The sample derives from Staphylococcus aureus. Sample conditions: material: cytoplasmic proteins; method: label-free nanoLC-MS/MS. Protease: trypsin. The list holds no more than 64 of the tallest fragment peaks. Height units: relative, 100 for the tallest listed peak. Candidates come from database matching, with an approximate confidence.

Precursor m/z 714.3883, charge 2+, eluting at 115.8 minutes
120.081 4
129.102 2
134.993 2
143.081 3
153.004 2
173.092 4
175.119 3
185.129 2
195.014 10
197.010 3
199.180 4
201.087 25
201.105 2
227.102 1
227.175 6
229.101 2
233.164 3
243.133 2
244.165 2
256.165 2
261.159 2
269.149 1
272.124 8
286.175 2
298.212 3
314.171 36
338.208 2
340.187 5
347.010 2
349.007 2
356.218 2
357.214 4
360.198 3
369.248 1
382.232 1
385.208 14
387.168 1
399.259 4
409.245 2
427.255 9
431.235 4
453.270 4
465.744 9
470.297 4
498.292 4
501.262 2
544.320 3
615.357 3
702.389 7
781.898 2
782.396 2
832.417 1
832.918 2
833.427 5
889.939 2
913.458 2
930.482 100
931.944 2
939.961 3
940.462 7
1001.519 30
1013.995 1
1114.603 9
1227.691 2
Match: AELLAPMSAIAGQR
Posterior probability: 0.99
Next best: -
Modified residues: none
Formula: C61H106N18O19S
Precursor mass error: +1.3 ppm
Backbone bonds with an ion: 11 of 13
Source protein: Alanine dehydrogenase 1 (ald1, P63478)
Position in protein: 124-137
Organism: Staphylococcus aureus
Precursor neutral mass: 1426.762 Da
Residues the ladder does not order: A1-E2, G12-Q13
Ions assigned:
y(1) +R 175.119
y(3) +GQ 360.198
y(4) +A 431.235
y(5) +I 544.320
y(6) +A 615.357
y(7) +S 702.389
y(8) +M 833.427
y(9) +P 930.482
y(9)++ 465.744
y(10) +A 1001.519
y(10)++ 501.262
y(11) +L 1114.603
y(12) +L 1227.691
b(2) +AE 201.087
b(3) +L 314.171
b(4) +L 427.255
b(5) +A 498.292
y(9)-NH3 913.458
b(4)-H2O 409.245
a(2) 173.092
a(3) 286.175
a(4) 399.259
a(5) 470.297
internal LA 185.129
internal LL-CO 199.180
internal PM-CO 201.105
internal LL 227.175
internal PM 229.101
internal EL 243.133
internal AIA 256.165
internal LLA 298.212
internal ELL-H2O 338.208
internal ELL 356.218
internal APMS 387.168